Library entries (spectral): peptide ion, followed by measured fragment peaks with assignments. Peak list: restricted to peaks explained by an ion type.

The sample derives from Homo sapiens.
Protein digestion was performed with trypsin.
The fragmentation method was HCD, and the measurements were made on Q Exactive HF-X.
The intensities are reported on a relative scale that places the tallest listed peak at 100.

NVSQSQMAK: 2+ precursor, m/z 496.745
[186.123]=100 a2
[129.102]=64 y1-H2O
[84.081]=38 imm(K-NH3)
[779.369]=34 y7
[147.113]=22 y1
[72.081]=21 imm(V)
[214.118]=16 b2
[130.086]=9 y1-NH3
[564.282]=8 y5
[101.071]=6 imm(Q)
[349.188]=6 y3
[87.056]=5 a1
[315.164]=4 internal-VSQ
[218.148]=4 y2
[101.107]=3 imm(K)
[692.340]=3 y6
[84.045]=3 imm(Q-NH3)
[675.316]=2 y6-NH3
[460.217]=2 y4-NH3
[878.436]=2 y8
[104.053]=2 imm(M)
[200.139]=2 y2-H2O
Confidence in the match: near certain, 99%

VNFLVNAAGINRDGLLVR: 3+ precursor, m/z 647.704
[734.422]=100 y14²⁺
[214.118]=83 b2
[684.891]=73 y13²⁺
[864.498]=70 y16²⁺
[790.967]=70 y15²⁺
[175.119]=44 y1
[361.188]=38 b3
[921.519]=21 y17²⁺
[627.870]=18 y12²⁺
[197.091]=16 b2-NH3
[199.180]=15 internal-LL-CO
[233.163]=14 internal-FL-CO
[557.369]=14 y5
[186.123]=13 a2
[143.118]=12 internal-GI-CO
[261.159]=12 internal-FL
[185.164]=11 internal-LV-CO
[234.122]=11 internal-NF-CO
[592.351]=10 y11²⁺
[375.200]=9 internal-NFL
[186.087]=8 internal-NA
[213.159]=7 internal-LV
[227.175]=7 internal-LL
[262.117]=6 internal-NF
[158.092]=6 y1-NH3
[171.113]=5 internal-GI
[676.371]=5 y13-NH3²⁺
Confidence in the match: near certain, 99%